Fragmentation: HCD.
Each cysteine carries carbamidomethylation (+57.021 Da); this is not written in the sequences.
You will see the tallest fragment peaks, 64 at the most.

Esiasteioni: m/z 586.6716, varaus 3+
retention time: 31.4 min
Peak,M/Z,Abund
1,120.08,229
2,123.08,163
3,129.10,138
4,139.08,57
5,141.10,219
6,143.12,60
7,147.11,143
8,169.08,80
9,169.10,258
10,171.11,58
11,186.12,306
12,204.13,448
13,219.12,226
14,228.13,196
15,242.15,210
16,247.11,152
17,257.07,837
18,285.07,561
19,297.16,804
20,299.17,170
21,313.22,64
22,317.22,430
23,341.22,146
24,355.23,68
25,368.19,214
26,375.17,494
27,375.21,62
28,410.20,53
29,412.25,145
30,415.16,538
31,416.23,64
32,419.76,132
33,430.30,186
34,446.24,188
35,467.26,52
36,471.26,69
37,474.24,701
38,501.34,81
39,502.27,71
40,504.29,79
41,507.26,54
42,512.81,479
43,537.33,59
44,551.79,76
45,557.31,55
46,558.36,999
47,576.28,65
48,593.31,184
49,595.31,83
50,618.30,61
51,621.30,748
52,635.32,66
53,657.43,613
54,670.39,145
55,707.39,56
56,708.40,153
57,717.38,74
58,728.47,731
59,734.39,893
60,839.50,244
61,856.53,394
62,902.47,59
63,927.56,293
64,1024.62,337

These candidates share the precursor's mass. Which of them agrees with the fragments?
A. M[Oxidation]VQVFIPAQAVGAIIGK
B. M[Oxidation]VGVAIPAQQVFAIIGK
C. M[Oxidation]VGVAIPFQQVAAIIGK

(A)

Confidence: almost certain
Interpreted peaks: 147.11 y1; 204.13 y2; 317.22 y3; 430.30 y4; 501.34 y5; 558.36 y6; 657.43 y7; 728.47 y8; 856.53 y9; 927.56 y10; 1024.62 y11; 512.81 y11++; 247.11 b2; 375.17 b3; 474.24 b4; 621.30 b5; 734.39 b6; 902.47 b8; 129.10 y1-H2O; 186.12 y2-H2O; 839.50 y9-NH3; 504.29 y11-NH3++; 557.31 b5-CH4SO; 670.39 b6-CH4SO; 219.12 a2; 446.24 a4; 593.31 a5; 141.10 internal PA-CO; 143.12 internal AV-CO; 169.10 internal PA; 171.11 internal AV; 228.13 internal VQ; 242.15 internal GAI; 297.16 internal PAQ; 299.17 internal QAV; 341.22 internal VGAI; 355.23 internal GAII; 368.19 internal PAQA; 467.26 internal PAQAV; 120.08 imm(F)